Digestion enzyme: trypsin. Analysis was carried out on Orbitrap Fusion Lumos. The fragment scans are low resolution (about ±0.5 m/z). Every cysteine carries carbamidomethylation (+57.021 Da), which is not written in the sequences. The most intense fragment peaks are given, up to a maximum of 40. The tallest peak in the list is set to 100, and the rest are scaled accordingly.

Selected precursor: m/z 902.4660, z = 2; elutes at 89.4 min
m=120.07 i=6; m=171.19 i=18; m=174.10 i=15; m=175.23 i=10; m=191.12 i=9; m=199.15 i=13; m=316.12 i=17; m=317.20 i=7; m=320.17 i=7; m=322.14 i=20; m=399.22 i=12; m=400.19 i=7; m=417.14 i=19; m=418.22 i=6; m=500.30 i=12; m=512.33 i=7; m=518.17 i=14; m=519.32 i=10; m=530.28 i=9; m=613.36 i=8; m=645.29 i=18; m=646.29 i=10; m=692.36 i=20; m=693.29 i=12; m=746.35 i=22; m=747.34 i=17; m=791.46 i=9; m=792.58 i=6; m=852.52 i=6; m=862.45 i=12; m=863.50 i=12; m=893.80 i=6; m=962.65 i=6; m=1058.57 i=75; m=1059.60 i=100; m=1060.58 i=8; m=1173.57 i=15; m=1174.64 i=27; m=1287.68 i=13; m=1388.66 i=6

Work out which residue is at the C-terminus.
Arginine, R.

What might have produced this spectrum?
TPW[Dioxidation]TLDPVAVGALEFR 0.90

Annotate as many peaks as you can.
immonium F (120.07); a2 (171.19); b2 (199.15); y2 (322.14); b3-H2O (399.22); b3 (417.14); b3 iso1 (418.22); b4-H2O (500.30); b4 (518.17); y10++ (530.28); b5-H2O (613.36); y6 (692.36); y6 iso1 (693.29); b6 (746.35); y7 (791.46); y8 (862.45); y10 (1058.57); y11 (1173.57)

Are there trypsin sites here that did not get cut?
Count: 0.

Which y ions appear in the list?
y2, y6, y7, y8, y10 and y11.